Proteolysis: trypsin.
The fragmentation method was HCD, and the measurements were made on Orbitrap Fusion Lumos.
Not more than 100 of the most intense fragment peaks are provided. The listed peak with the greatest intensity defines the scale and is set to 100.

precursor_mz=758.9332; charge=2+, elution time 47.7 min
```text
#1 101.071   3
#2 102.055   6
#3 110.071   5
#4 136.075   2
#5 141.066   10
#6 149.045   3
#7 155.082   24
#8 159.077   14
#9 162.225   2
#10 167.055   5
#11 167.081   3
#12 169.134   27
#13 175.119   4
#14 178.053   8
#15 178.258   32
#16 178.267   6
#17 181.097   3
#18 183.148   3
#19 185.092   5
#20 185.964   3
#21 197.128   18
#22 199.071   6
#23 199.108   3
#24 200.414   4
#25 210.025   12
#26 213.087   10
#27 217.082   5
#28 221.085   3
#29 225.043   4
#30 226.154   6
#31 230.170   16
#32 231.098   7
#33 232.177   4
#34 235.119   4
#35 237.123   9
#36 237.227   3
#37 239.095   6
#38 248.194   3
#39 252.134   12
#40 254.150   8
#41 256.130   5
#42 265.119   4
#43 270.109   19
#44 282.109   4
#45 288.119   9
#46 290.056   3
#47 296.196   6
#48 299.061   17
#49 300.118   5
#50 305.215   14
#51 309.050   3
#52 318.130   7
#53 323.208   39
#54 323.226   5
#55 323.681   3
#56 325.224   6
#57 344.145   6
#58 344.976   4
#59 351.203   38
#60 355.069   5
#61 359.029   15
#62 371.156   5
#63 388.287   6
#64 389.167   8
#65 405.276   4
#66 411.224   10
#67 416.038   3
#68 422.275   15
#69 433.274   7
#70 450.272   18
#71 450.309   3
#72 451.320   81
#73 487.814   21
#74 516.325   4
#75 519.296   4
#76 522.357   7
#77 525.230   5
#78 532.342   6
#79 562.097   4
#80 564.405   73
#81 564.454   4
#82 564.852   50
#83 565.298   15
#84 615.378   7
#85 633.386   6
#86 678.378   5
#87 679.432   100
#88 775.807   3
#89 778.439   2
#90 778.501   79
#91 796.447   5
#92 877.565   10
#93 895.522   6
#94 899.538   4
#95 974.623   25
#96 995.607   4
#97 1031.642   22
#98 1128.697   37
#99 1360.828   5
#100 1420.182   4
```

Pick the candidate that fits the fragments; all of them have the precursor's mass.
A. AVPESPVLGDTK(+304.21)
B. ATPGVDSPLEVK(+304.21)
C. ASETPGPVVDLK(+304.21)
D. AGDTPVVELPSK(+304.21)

C; ASETPGPVVDLK(+304.21). How many b and y ions does each candidate match? 1 for A, 2 for B, 15 for C and 1 for D.

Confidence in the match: 0.99
Peak labels:
- 451.320: y1
- 564.405: y2
- 679.432: y3
- 778.501: y4
- 877.565: y5
- 974.623: y6
- 487.814: y6^2
- 1031.642: y7
- 516.325: y7^2
- 1128.697: y8
- 564.852: y8^2
- 615.378: y9^2
- 159.077: b2
- 288.119: b3
- 389.167: b4
- 141.066: b2-H2O
- 270.109: b3-H2O
- 371.156: b4-H2O
- 525.230: b6-H2O
- 155.082: internal-PG
- 169.134: internal-PV-CO
- 181.097: internal-TP-H2O
- 197.128: internal-PV
- 199.071: internal-SE-H2O
- 199.108: internal-TP
- 213.087: internal-ET-H2O
- 217.082: internal-SE
- 231.098: internal-ET
- 252.134: internal-PGP
- 254.150: internal-GPV
- 256.130: internal-TPG
- 296.196: internal-PVV
- 300.118: internal-SET-H2O
- 318.130: internal-SET
- 351.203: internal-PGPV
- 411.224: internal-PVVD
- 450.272: internal-PGPVV
- 565.298: internal-PGPVVD
- 102.055: Imm-E
- 305.215: tag ion